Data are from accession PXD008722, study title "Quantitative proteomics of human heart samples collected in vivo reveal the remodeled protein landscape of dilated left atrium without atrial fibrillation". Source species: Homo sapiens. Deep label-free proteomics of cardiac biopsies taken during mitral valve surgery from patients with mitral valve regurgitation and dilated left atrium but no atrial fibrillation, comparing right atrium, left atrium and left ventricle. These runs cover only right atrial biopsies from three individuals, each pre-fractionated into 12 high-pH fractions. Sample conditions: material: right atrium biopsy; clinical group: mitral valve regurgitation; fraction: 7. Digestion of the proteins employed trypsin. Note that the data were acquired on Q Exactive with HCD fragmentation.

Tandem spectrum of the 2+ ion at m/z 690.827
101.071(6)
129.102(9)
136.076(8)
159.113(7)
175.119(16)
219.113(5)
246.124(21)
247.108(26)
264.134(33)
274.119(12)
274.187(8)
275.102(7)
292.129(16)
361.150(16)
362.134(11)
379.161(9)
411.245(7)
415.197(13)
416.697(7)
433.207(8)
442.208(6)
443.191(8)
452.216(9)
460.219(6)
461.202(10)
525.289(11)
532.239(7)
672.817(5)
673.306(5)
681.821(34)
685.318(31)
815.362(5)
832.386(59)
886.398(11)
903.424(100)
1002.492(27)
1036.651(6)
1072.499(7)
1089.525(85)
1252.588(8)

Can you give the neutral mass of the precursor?
1379.639 Da, calculated as (m/z − 1.00728) × 2.

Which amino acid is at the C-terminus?
R = arginine.

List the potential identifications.
QYSVAFC[+57.0215]NHVR, probability 0.99

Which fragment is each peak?
175.119 (y1 +R), 274.187 (y2 +V), 411.245 (y3 +H), 525.289 (y4 +N), 685.318 (y5 +C[+57.0215]), 832.386 (y6 +F), 416.697 (y6^2), 903.424 (y7 +A), 452.216 (y7^2), 1002.492 (y8 +V), 1089.525 (y9 +S), 1252.588 (y10 +Y), 292.129 (b2 +QY), 379.161 (b3 +S), 815.362 (y6-17), 886.398 (y7-17), 1072.499 (y9-17), 274.119 (b2-18), 275.102 (b2-17), 361.150 (b3-18), 362.134 (b3-17), 460.219 (b4-18), 461.202 (b4-17), 532.239 (b5-17), 101.071 (a1), 264.134 (a2), 681.821 (precursor-18^2), 219.113 (internal-AF), 136.076 (imm. Y)

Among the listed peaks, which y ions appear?
y1, y2, y3, y4, y5, y6, y7, y8, y9 and y10.

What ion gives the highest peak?
The annotation at m/z 903.424 is y7, which stands for the last 7 residues (AFCNHVR), charge 1+.

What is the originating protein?
Protein Niban 1 (NIBAN1, Q9BZQ8), residues 35 to 45.